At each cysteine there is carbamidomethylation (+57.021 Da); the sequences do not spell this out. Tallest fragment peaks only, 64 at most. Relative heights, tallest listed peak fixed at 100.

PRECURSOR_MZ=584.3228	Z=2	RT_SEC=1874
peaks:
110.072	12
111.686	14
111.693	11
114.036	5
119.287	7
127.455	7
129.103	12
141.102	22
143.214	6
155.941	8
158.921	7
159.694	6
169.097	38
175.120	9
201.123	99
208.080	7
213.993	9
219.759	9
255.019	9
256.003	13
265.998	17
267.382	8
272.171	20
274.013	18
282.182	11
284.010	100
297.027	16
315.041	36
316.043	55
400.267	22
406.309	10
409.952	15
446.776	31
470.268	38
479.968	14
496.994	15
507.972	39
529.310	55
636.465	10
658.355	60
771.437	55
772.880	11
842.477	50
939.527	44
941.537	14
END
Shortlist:
* DLPALEEKPR [firm]
PTMs: none
Precursor mass error: +1.3 ppm
Protein's organism: Homo sapiens
Labelled peaks:
141.102  int(PA-CO)
169.097  int(PA)
175.120  y1
201.123  a2
272.171  y2
282.182  int(LPA)
400.267  y3
470.268  y8(2+)
529.310  y4
658.355  y5
771.437  y6
842.477  y7
939.527  y8

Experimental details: Organism(s): Homo sapiens. Which fragmentation method? HCD.